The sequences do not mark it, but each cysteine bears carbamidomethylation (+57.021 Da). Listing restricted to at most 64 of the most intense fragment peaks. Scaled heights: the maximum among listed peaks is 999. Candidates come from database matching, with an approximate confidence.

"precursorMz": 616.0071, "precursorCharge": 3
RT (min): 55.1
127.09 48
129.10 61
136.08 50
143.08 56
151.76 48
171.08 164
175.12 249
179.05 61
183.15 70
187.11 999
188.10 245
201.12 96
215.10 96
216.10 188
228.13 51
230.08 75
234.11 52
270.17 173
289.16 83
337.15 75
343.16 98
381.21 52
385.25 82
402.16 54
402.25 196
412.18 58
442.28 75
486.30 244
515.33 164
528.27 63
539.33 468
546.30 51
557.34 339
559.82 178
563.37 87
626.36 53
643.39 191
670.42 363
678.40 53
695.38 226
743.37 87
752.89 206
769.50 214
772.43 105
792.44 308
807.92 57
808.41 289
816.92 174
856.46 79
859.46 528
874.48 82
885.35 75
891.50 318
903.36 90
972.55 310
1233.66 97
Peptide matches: {"NTPLSTFIISEQLLNR": "99%"}
Share of listed intensity explained: 27%; Bonds covered: 9 of 15; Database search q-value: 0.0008; From protein: NAD-dependent epimerase/dehydratase domain-containing protein (NEZAVI_LOCUS9128, A0A9P0HDH9); Position in protein: 311-326; Neutral mass: 1844.999 Da; Residues whose order the peaks leave open: N1-T2, P3-I8
Fragment matches:
127.09 48 none
129.10 61 none
136.08 50 none
143.08 56 none
151.76 48 none
171.08 164 none
175.12 249 y1+
179.05 61 none
183.15 70 none
187.11 999 none
188.10 245 a2+
201.12 96 none
215.10 96 none
216.10 188 b2+
228.13 51 none
230.08 75 none
234.11 52 none
270.17 173 none
289.16 83 y2+
337.15 75 none
343.16 98 none
381.21 52 none
385.25 82 none
402.16 54 none
402.25 196 y3+
412.18 58 none
442.28 75 none
486.30 244 none
515.33 164 y4+
528.27 63 none
539.33 468 none
546.30 51 none
557.34 339 none
559.82 178 none
563.37 87 none
626.36 53 y5-NH3+
643.39 191 y5+
670.42 363 none
678.40 53 none
695.38 226 none
743.37 87 b7-H2O+
752.89 206 none
769.50 214 none
772.43 105 y6+
792.44 308 none
807.92 57 none
808.41 289 none
816.92 174 none
856.46 79 b8-H2O+
859.46 528 y7+
874.48 82 none
885.35 75 none
891.50 318 none
903.36 90 none
972.55 310 y8+
1233.66 97 none

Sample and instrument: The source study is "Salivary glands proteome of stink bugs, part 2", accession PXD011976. The sample comes from Nezara viridula. Conditions of this sample: material: salivary glands; sex and stage: mature female; extract: soluble protein extract, trypsin digest. Enzyme: trypsin. Source instrument: Q Exactive Plus.